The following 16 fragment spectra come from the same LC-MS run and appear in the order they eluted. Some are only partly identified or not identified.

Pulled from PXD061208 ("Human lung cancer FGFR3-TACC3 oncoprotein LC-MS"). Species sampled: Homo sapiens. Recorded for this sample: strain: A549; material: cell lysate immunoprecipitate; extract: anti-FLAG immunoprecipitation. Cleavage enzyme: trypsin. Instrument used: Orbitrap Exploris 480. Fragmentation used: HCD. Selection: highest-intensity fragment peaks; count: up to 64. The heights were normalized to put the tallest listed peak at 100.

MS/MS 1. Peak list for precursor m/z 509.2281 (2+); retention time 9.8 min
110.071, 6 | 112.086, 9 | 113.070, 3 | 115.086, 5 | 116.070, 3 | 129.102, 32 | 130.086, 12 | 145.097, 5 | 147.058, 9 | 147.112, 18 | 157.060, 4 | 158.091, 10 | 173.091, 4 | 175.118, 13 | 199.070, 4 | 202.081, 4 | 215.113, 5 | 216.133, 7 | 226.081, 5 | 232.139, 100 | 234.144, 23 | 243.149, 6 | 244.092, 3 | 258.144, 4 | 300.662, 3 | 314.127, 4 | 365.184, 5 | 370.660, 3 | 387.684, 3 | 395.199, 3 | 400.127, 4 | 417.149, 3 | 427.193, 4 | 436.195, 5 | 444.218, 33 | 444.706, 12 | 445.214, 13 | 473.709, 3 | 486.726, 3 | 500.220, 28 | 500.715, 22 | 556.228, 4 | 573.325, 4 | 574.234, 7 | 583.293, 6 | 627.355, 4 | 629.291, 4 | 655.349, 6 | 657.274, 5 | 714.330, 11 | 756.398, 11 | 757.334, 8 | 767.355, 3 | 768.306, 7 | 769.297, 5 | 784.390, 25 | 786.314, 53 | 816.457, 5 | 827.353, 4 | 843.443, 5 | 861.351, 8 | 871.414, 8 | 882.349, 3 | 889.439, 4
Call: ENC[+71.0371]RPDGR
Certainty: 0.90
Assigned peaks:
175.12,y1
232.14,y2
444.22,y4
300.66,y5^2
387.68,y6^2
444.71,y7^2
244.09,b2
574.23,b4
786.31,b6
158.09,y1-NH3
215.11,y2-NH3
427.19,y4-NH3
583.29,y5-NH3
757.33,y6-NH3
436.20,y7-NH3^2
226.08,b2-H2O
400.13,b3-H2O
556.23,b4-H2O
768.31,b6-H2O
500.22,prec-H2O^2
500.72,prec-NH3^2
112.09,R-NH3 immonium

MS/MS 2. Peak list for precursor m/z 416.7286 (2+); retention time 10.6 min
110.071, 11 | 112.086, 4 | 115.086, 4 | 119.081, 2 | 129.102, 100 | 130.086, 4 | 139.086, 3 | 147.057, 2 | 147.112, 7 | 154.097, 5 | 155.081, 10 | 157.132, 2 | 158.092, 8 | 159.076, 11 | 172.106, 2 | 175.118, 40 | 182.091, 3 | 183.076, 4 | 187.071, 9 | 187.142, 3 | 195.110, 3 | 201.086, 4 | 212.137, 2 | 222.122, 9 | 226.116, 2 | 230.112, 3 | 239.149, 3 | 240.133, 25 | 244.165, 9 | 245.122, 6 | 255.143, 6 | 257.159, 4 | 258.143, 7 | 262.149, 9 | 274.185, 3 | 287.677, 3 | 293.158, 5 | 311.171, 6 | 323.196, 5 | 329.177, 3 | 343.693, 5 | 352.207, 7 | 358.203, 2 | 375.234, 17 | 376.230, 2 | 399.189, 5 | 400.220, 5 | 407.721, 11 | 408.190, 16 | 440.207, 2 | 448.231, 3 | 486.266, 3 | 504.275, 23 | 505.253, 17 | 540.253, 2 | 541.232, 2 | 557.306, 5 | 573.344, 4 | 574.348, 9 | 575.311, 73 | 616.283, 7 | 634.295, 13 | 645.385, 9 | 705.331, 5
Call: EKAELSR
Certainty: 0.99
Assigned peaks:
175.12,y1
262.15,y2
375.23,y3
504.28,y4
575.31,y5
352.21,y6^2
258.14,b2
329.18,b3
158.09,y1-NH3
245.12,y2-NH3
358.20,y3-NH3
486.27,y4-H2O
557.31,y5-H2O
343.69,y6-NH3^2
240.13,b2-H2O
311.17,b3-H2O
440.21,b4-H2O
407.72,prec-H2O^2
183.08,int AE-H2O
201.09,int AE
112.09,R-NH3 immonium

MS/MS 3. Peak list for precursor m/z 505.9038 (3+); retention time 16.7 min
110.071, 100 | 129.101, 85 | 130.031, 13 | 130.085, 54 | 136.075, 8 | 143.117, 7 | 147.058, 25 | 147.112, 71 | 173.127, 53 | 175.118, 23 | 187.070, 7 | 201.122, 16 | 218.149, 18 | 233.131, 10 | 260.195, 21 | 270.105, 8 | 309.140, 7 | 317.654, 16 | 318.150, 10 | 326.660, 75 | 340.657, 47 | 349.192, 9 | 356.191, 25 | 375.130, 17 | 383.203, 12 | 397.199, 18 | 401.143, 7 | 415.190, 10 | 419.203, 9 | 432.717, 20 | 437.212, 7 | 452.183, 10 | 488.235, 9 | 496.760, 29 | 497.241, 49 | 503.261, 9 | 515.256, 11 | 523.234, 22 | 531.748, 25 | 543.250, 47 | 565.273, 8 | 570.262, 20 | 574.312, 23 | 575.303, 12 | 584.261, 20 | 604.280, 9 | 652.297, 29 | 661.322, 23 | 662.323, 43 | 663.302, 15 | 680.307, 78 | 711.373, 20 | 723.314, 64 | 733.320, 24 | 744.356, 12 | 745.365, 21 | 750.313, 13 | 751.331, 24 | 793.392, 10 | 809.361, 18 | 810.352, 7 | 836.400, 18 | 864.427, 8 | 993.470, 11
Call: EREQHIAEC[+71.0371]MAK
Certainty: 0.90
Assigned peaks:
147.11,y1
218.15,y2
349.19,y3
523.23,y4
723.31,y6
836.40,y7
415.19,b3
543.25,b4
680.31,b5
340.66,b5^2
793.39,b6
397.20,b6^2
864.43,b7
432.72,b7^2
993.47,b8
497.24,b8^2
584.26,b9^2
129.10,y1-H2O
130.09,y1-NH3
201.12,y2-NH3
488.24,b8-H2O^2
515.26,a4
375.13,int AEC[+71.0371]
110.07,H immonium

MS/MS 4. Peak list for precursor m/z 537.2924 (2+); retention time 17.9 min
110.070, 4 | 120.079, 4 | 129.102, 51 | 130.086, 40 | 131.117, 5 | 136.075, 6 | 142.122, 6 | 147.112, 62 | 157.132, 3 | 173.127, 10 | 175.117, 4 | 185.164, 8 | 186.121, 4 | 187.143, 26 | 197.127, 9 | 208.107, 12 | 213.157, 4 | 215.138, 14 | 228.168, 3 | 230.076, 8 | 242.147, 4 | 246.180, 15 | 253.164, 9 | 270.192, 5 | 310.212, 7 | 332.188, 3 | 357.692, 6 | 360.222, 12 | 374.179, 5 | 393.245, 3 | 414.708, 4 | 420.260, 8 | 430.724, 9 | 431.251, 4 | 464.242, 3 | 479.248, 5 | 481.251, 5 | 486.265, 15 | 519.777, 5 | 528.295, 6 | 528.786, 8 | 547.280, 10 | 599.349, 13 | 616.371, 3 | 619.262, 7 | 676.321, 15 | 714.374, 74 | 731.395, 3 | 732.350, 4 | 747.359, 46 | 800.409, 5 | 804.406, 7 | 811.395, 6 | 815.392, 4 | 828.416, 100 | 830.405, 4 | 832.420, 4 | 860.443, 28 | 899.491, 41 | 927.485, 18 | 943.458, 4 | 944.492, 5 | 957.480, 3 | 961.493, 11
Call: IQQC[+71.0371]VVANK
Certainty: 0.25
Close rivals: other, 0.75
Assigned peaks:
147.11,y1
332.19,y3
431.25,y4
832.42,y7
242.15,b2
927.49,b8
129.10,y1-H2O
130.09,y1-NH3
815.39,y7-NH3
943.46,y8-NH3
528.30,prec-H2O^2
528.79,prec-NH3^2

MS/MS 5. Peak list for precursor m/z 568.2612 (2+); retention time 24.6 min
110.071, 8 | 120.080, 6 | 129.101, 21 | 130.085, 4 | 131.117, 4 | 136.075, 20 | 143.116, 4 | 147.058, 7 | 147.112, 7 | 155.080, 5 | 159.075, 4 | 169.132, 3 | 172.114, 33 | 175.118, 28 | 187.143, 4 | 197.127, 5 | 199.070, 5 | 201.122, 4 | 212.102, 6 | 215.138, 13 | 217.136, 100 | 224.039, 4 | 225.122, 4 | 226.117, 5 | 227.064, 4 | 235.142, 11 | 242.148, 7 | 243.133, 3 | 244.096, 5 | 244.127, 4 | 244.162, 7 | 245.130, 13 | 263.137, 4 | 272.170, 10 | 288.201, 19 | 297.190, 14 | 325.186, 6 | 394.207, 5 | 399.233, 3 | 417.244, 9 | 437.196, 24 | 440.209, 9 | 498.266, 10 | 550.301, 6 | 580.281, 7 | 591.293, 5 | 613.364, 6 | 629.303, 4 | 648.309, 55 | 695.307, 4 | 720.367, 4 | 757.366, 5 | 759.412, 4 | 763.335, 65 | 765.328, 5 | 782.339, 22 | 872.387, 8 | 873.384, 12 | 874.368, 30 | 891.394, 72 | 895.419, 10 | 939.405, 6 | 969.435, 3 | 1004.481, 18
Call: MLQDGC[+71.0371]ELR
Certainty: 0.90
Assigned peaks:
175.12,y1
288.20,y2
417.24,y3
591.29,y4
648.31,y5
763.34,y6
891.39,y7
1004.48,y8
245.13,b2
399.23,y3-H2O
873.38,y7-H2O
874.37,y7-NH3
437.20,y7-H2O^2
217.14,a2
215.14,int EL-CO
225.12,int EL-H2O
242.15,int LQ
243.13,int EL

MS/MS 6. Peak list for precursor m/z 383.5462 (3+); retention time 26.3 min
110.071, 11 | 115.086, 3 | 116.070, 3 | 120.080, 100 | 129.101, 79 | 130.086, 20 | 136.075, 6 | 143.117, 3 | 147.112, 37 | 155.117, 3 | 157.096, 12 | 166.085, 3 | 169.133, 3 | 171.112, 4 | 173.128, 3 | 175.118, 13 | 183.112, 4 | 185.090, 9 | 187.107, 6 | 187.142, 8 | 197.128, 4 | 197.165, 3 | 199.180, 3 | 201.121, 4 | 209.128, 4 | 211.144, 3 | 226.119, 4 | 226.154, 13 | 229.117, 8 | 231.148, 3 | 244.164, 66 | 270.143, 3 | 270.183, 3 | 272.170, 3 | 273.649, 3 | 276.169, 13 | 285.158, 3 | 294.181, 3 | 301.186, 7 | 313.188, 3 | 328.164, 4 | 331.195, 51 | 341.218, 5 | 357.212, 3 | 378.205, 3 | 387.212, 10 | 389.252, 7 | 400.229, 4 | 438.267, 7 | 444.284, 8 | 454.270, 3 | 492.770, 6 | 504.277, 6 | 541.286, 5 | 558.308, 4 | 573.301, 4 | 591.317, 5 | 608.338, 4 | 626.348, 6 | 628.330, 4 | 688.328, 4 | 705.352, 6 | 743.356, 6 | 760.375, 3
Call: FKIDSNISPK
Certainty: 0.99
Assigned peaks:
147.11,y1
244.16,y2
331.20,y3
760.38,y7
276.17,b2
389.25,b3
504.28,b4
705.35,b6
129.10,y1-H2O
130.09,y1-NH3
226.15,y2-H2O
313.19,y3-H2O
157.10,y3-H2O^2
628.33,y6-NH3
743.36,y7-NH3
492.77,y9-NH3^2
573.30,b5-H2O
688.33,b6-NH3
173.13,int IS-CO
183.11,int IS-H2O
185.09,int SP
201.12,int IS
229.12,int ID
357.21,int KID
120.08,F immonium

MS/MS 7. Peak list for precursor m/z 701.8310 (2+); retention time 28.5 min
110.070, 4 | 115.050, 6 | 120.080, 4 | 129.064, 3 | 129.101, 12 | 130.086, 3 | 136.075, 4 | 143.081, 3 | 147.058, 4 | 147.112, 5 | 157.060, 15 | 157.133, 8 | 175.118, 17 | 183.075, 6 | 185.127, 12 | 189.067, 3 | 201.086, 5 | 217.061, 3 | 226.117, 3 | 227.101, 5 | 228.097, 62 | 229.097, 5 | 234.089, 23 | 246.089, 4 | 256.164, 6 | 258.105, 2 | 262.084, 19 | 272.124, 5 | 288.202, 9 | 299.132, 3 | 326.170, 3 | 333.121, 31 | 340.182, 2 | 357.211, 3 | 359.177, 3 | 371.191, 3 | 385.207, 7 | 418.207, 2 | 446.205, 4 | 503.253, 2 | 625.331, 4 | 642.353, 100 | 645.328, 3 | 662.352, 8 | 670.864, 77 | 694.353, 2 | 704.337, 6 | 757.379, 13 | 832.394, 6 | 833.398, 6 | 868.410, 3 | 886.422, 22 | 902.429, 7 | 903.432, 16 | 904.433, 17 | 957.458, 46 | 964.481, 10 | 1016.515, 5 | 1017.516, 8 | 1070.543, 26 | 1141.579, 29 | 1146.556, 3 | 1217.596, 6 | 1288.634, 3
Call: SC[+71.0371]ALAEDPQELR
Certainty: 0.90
Assigned peaks:
175.12,y1
288.20,y2
642.35,y5
757.38,y6
886.42,y7
957.46,y8
1070.54,y9
1141.58,y10
262.08,b2
333.12,b3
446.21,b4
625.33,y5-NH3
868.41,y7-H2O
234.09,a2
418.21,a4
183.08,int AE-H2O
201.09,int AE
226.12,int PQ
246.09,int C[+71.0371]A
258.11,int QE
371.19,int QEL
Probably mixed in: IAAEIAQAEEQAR (2+, m/z 700.36): b2 185.13, b3 256.16, b4 385.21, y4 503.25, y8 902.43

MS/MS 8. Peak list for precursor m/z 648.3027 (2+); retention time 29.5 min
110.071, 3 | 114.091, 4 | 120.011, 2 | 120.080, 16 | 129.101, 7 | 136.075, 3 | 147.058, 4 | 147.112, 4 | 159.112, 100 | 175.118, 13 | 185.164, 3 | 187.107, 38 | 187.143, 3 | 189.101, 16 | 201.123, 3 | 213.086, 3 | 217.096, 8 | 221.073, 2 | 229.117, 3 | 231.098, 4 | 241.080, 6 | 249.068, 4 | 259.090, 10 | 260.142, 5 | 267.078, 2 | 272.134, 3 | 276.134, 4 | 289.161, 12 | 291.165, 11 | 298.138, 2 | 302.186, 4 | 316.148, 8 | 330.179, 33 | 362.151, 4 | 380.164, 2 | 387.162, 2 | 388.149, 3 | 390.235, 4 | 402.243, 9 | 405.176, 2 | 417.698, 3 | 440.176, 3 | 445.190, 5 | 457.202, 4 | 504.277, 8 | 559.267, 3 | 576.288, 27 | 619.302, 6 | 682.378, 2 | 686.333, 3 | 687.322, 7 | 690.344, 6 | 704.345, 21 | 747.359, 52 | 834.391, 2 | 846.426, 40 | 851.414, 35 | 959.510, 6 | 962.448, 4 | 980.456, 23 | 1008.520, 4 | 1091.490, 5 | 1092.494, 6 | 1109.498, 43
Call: SVEEFQC[+71.0371]LNR
Certainty: 0.90
Assigned peaks:
175.12,y1
289.16,y2
402.24,y3
576.29,y4
704.35,y5
851.41,y6
980.46,y7
1109.50,y8
187.11,b2
316.15,b3
445.19,b4
272.13,y2-NH3
559.27,y4-NH3
687.32,y5-NH3
834.39,y6-NH3
417.70,y6-NH3^2
962.45,y7-H2O
1091.49,y8-H2O
298.14,b3-H2O
159.11,a2
201.12,int VE-CO
229.12,int VE
231.10,int EE-CO
241.08,int EE-H2O
259.09,int EE
276.13,int FQ
387.16,int EFQ-H2O
405.18,int EFQ
120.08,F immonium
1092.49,y8-H2O isotope

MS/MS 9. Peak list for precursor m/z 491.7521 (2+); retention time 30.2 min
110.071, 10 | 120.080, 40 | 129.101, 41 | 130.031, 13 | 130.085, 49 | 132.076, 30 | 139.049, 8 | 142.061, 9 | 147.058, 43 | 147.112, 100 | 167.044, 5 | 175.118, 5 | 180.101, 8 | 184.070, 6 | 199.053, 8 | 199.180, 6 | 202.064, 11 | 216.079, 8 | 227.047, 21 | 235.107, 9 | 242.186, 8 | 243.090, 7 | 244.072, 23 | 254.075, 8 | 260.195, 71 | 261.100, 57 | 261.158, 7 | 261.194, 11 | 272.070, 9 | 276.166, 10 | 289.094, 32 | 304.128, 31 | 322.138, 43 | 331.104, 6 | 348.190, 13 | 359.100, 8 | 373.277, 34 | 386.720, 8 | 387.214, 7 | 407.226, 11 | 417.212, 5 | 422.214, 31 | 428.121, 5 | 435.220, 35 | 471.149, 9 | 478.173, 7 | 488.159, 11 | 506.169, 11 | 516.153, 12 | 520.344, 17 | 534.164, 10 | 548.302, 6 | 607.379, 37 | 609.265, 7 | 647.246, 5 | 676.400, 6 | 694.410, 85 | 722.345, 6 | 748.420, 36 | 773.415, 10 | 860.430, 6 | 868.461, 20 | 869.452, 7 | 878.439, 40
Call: NC[+71.0371]SSFLIK
Certainty: 0.90
Assigned peaks:
147.11,y1
260.20,y2
373.28,y3
520.34,y4
607.38,y5
694.41,y6
868.46,y7
289.09,b2
129.10,y1-H2O
130.09,y1-NH3
242.19,y2-H2O
676.40,y6-H2O
272.07,b2-NH3
359.10,b3-NH3
261.10,a2
235.11,int SF
261.16,int FL
304.13,int SSF-H2O
322.14,int SSF
348.19,int SFL
435.22,int SSFL
120.08,F immonium

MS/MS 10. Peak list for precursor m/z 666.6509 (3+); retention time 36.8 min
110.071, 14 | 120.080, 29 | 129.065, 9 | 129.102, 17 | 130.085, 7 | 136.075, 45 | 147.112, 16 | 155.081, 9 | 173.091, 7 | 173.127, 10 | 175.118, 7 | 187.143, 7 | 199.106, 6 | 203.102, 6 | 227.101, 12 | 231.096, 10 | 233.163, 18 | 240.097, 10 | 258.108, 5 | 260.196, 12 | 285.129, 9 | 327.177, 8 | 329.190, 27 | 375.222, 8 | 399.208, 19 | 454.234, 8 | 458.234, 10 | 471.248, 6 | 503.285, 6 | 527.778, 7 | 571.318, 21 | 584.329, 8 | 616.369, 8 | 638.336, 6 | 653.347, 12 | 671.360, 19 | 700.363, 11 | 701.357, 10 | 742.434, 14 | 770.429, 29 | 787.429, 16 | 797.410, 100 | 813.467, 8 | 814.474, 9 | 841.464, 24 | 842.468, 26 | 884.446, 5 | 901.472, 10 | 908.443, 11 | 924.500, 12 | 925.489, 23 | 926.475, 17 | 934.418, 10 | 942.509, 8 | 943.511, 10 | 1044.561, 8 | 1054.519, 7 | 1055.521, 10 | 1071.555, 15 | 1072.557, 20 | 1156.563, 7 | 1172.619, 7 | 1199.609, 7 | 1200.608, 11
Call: LFFHC[+71.0371]SQYNGNLQDLK
Certainty: 0.90
Assigned peaks:
147.11,y1
260.20,y2
375.22,y3
503.29,y4
616.37,y5
787.43,y7
901.47,y8
934.42,b7
129.10,y1-H2O
130.09,y1-NH3
884.45,y8-NH3
233.16,a2
110.07,H immonium
120.08,F immonium
136.08,Y immonium
Probably mixed in: RWQLSVATEQPELEGPR (3+, m/z 666.01): y1 175.12, y3 329.19, y4 458.23, b3 471.25, y5 571.32, b4 584.33, b5 671.36, y6 700.36, b6 770.43, y7 797.41, b7 841.46, b8 942.51, y9 1054.52, b9 1071.56, b10 1199.61

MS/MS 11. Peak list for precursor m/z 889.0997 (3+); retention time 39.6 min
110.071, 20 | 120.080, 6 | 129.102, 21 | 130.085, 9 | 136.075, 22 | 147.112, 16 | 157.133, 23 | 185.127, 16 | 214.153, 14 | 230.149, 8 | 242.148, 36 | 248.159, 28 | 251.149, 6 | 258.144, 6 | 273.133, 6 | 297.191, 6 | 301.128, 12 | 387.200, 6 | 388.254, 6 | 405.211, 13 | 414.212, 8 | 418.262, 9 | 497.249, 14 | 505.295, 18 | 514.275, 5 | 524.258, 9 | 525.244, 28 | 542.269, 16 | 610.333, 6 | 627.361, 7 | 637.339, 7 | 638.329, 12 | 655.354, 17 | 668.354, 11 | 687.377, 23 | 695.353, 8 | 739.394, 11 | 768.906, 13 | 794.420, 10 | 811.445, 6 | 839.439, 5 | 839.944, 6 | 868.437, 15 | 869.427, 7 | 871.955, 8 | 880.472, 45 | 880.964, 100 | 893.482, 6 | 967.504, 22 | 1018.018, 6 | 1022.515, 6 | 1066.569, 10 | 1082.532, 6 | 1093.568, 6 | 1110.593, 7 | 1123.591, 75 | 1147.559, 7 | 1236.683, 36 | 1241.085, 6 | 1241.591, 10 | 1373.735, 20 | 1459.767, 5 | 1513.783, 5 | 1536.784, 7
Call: LAGMEEEDLAFSTKEEQQQLLQK
Certainty: 0.90
Assigned peaks:
147.11,y1
388.25,y3
1459.77,y12
839.44,y14^2
1018.02,y17^2
1082.53,y18^2
1241.09,y21^2
185.13,b2
242.15,b3
129.10,y1-H2O
130.09,y1-NH3
258.14,y2-NH3
157.13,a2
214.15,a3
120.08,F immonium
839.94,y14^2 isotope
1241.59,y21^2 isotope
Probably mixed in: QLYHLGVVEAYSGLTK (2+, m/z 889.47): y2 248.16, b3 405.21, y4 418.26, y5 505.30, b4 542.27, b5 655.35, y6 668.35, y7 739.39, b7 811.45, y8 868.44, y9 967.50, y10 1066.57, b10 1110.59, y11 1123.59, y12 1236.68, y13 1373.74

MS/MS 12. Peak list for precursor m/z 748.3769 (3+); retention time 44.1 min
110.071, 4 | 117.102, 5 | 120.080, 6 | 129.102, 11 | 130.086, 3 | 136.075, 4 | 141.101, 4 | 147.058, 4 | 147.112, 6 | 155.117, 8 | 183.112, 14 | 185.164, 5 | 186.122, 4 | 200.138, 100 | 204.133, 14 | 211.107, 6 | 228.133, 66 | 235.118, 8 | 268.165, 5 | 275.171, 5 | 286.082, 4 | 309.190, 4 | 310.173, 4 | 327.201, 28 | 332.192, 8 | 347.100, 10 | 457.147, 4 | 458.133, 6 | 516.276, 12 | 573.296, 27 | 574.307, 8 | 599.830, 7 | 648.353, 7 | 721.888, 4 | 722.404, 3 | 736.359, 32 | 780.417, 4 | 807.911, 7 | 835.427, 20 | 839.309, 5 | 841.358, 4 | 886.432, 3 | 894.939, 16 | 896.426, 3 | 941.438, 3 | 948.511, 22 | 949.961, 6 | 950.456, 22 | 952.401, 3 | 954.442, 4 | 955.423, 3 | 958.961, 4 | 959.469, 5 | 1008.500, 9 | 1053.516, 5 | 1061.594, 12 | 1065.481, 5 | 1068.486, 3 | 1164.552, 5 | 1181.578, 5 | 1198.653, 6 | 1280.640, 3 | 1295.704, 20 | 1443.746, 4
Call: NLVQC[+71.0371]GDFPHLLVYGPSGAGK
Certainty: 0.90
Assigned peaks:
147.11,y1
204.13,y2
275.17,y3
332.19,y4
516.28,y6
573.30,y7
736.36,y8
835.43,y9
948.51,y10
1061.59,y11
1198.65,y12
599.83,y12^2
1295.70,y13
648.35,y13^2
721.89,y14^2
807.91,y16^2
894.94,y17^2
958.96,y18^2
1008.50,y19^2
228.13,b2
327.20,b3
129.10,y1-H2O
130.09,y1-NH3
186.12,y2-H2O
949.96,y18-H2O^2
950.46,y18-NH3^2
211.11,b2-NH3
309.19,b3-H2O
310.17,b3-NH3
200.14,a2
235.12,int PH
347.10,int C[+71.0371]GD
110.07,H immonium
120.08,F immonium
136.08,Y immonium
959.47,y18^2 isotope

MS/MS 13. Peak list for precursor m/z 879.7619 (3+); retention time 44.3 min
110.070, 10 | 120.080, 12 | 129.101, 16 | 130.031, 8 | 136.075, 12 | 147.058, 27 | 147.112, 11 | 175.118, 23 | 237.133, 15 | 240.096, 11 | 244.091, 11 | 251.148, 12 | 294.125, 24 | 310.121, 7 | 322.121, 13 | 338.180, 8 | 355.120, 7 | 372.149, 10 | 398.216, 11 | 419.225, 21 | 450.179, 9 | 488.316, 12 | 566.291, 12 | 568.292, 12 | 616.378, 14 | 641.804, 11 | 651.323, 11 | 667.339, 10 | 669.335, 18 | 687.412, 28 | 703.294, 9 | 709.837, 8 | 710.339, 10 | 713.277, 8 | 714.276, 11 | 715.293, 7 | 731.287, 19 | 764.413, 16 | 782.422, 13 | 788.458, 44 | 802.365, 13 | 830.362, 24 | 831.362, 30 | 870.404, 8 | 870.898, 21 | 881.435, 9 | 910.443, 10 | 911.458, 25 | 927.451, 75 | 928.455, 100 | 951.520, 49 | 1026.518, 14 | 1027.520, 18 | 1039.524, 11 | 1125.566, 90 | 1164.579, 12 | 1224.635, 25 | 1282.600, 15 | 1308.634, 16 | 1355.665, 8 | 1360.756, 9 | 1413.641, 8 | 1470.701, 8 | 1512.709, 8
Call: VHTVMTLEQQDMVC[+71.0371]YTAQTLVR
Certainty: 0.90
Assigned peaks:
175.12,y1
488.32,y4
616.38,y5
687.41,y6
788.46,y7
951.52,y8
1125.57,y9
1224.64,y10
1355.67,y11
1470.70,y12
237.13,b2
338.18,b3
568.29,b5
669.34,b6
782.42,b7
911.46,b8
1039.52,b9
1282.60,b11
641.80,b11^2
1413.64,b12
1512.71,b13
651.32,b6-H2O
764.41,b7-H2O
244.09,int QD
372.15,int QQD
110.07,H immonium
136.08,Y immonium

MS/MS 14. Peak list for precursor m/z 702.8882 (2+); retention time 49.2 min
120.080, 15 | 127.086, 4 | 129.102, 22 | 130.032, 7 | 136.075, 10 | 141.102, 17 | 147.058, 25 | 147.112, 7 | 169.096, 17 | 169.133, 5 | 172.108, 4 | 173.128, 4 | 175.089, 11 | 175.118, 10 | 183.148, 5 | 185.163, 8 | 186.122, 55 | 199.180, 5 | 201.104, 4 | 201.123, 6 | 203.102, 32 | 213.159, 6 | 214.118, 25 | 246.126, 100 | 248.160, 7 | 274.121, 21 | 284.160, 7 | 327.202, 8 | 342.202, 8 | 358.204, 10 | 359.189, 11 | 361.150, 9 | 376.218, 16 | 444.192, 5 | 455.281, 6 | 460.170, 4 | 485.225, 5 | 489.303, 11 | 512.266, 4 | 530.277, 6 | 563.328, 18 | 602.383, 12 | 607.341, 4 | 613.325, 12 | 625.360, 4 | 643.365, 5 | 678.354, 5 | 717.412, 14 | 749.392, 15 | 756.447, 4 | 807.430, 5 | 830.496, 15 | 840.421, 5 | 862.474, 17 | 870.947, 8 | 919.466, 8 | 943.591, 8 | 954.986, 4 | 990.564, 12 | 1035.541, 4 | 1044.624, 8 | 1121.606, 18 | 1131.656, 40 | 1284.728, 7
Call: C[+71.0371]VSTLLDLIQTK
Certainty: 0.90
Assigned peaks:
147.11,y1
248.16,y2
376.22,y3
489.30,y4
602.38,y5
717.41,y6
830.50,y7
1044.62,y9
1131.66,y10
274.12,b2
361.15,b3
129.10,y1-H2O
358.20,y3-H2O
359.19,y3-NH3
444.19,b4-H2O
147.06,a1
246.13,a2
342.20,int LLD

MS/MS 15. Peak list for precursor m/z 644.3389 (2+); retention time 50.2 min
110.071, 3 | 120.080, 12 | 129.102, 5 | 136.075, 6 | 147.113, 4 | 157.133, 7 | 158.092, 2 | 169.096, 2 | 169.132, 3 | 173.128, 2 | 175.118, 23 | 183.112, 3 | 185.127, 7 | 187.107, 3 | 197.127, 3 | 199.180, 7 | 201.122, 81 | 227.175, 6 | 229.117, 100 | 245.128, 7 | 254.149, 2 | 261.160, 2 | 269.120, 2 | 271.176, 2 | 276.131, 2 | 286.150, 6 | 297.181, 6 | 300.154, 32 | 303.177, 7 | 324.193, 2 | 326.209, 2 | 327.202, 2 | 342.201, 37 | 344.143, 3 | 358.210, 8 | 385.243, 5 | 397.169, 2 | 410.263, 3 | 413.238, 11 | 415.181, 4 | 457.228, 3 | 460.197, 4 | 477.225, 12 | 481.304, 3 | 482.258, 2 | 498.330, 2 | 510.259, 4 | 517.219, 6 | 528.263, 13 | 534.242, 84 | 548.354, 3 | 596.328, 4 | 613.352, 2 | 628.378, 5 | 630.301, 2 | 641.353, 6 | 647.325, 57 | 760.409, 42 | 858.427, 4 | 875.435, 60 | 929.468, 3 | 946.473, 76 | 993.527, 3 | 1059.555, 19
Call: DLLADLIGC[+71.0371]QR
Certainty: 0.90
Assigned peaks:
175.12,y1
303.18,y2
477.23,y3
534.24,y4
647.33,y5
760.41,y6
875.44,y7
946.47,y8
1059.56,y9
229.12,b2
342.20,b3
413.24,b4
528.26,b5
641.35,b6
158.09,y1-NH3
286.15,y2-NH3
460.20,y3-NH3
517.22,y4-NH3
630.30,y5-NH3
324.19,b3-H2O
201.12,a2
385.24,a4
613.35,a6
157.13,int LA-CO
185.13,int LA
199.18,int LL-CO
227.18,int LL
300.15,int LAD

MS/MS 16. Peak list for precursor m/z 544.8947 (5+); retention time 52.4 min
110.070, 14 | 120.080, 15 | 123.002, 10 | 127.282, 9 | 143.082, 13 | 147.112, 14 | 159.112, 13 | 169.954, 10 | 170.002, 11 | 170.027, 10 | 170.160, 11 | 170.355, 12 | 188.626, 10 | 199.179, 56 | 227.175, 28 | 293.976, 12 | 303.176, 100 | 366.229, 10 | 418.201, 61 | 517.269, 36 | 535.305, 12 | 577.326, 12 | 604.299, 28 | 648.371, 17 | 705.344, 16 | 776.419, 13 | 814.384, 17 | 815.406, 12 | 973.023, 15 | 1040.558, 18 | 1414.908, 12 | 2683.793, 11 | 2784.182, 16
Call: LIEEKGAVEALAAALAHISGATSVDQR
Certainty: 0.90
Assigned peaks:
303.18,y2
418.20,y3
517.27,y4
604.30,y5
705.34,y6
227.18,b2
1040.56,b10
577.33,b11^2
648.37,b13^2
973.02,b20^2
815.41,y8-H2O
199.18,a2
110.07,H immonium